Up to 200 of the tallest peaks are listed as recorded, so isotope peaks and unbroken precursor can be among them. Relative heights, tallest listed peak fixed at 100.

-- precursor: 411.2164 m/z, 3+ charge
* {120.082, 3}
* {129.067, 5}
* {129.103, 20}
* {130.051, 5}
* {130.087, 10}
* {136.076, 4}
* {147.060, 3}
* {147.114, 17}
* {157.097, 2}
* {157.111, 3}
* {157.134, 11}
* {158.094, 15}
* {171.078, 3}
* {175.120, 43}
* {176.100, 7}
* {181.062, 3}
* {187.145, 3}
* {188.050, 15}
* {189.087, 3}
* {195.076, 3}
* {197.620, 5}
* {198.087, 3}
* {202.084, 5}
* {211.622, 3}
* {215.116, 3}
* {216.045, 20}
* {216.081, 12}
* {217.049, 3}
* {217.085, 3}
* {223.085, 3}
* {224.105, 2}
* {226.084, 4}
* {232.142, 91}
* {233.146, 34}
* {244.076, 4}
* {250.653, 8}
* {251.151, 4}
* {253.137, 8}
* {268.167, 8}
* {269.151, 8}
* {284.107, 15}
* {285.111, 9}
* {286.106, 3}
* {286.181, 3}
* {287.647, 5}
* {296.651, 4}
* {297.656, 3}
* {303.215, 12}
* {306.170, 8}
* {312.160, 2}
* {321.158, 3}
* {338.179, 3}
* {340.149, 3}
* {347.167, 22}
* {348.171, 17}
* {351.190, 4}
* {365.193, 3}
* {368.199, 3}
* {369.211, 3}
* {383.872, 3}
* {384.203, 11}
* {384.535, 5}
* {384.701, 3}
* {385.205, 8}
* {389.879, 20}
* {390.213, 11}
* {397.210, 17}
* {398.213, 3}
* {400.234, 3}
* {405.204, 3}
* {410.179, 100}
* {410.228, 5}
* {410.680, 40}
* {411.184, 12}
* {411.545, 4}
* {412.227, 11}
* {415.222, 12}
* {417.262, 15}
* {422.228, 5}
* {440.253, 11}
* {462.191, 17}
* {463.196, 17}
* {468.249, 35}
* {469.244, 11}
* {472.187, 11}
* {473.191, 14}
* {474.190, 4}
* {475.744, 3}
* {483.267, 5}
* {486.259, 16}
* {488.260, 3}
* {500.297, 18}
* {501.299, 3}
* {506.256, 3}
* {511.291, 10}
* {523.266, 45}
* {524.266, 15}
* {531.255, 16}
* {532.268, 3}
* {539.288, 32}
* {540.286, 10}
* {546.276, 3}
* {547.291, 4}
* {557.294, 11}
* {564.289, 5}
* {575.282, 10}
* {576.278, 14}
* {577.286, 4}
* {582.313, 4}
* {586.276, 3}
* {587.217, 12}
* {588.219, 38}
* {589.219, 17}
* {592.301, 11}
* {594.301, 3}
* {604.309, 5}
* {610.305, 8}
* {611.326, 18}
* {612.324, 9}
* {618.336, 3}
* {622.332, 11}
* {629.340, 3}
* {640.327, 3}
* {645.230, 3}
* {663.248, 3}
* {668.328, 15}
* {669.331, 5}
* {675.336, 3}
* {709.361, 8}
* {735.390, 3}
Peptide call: RHGATSVGQYR
Confidence: 99%
Modified residues: none; Chemical formula: C51H82N20O16; Mass error: +4.5 ppm; Explained intensity: 15%; Bonds covered: 7 of 10; Precursor neutral mass: 1230.627 Da; Order not shown by the fragments: R1-G3, G8-Q9
Peak annotations: b5 = 523.27 | y1 = 175.12 | y1-NH3 = 158.09 | b5 isotope = 524.27 | b6-H2O = 592.30 | y5 = 622.33 | b5-H2O++ = 253.14 | b6 = 610.31 | b7 = 709.36 | b3++ = 176.10 | b4 = 422.23 | b3 = 351.19 | a6 = 582.31 | b6-H2O++ = 296.65 | immonium Y = 136.08 | b5-NH3 = 506.26 | y2 = 338.18 | prec-H2O+++ = 405.20 | y2-NH3 = 321.16

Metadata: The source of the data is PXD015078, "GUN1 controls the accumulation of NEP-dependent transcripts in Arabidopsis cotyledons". Source organism: Arabidopsis thaliana. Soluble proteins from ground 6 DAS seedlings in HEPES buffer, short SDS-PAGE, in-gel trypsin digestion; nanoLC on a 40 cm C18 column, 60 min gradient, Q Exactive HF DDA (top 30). The sample: strain: Col-0; genotype: wild type; material: seedlings (cotyledons); treatment: lincomycin; time: 6 days after sowing; extract: soluble protein fraction. Digestion enzyme: trypsin.